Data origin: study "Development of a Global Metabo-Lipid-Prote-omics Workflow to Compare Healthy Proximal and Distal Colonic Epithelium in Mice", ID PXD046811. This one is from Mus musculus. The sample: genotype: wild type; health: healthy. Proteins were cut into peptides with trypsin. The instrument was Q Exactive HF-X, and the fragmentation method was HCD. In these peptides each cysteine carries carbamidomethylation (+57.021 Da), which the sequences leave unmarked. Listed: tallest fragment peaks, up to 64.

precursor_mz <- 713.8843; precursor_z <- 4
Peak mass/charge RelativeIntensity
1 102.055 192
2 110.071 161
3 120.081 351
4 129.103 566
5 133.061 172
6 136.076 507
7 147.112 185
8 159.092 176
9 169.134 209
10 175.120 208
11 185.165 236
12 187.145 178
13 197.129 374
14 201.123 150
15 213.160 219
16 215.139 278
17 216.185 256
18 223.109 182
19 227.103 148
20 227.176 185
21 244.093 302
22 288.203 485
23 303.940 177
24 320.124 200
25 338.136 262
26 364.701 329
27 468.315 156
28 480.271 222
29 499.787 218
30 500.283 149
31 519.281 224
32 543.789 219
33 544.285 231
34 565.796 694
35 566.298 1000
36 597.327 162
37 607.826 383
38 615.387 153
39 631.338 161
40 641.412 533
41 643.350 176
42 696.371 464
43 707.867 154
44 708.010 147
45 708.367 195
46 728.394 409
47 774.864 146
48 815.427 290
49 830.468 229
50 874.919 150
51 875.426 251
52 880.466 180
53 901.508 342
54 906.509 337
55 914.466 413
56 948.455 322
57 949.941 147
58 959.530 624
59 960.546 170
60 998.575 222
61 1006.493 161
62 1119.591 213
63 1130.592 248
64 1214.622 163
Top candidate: LTTGNKPITVPLRADFSPESPDLDLR
Est. probability: 90%
Mods: none; Share of listed intensity explained: 24%; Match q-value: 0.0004; Protein match: Protein-glucosylgalactosylhydroxylysine glucosidase (Pgghg, Q8BP56); Residues: 122-147; Stretches of unproven order: L1-T2, T3-K6, P7-V10, P11-S17, P18-E19, D22-D24
Ion assignments:
- immonium E, 102.055
- immonium F, 120.081
- y1, 175.120
- a2, 187.145
- b2-H2O, 197.129
- b2, 215.139
- y2, 288.203
- y6++, 364.701
- y5, 631.338
- y6, 728.394
- y7, 815.427
- b17++, 906.509
- y16++, 914.466
- y20++, 1119.591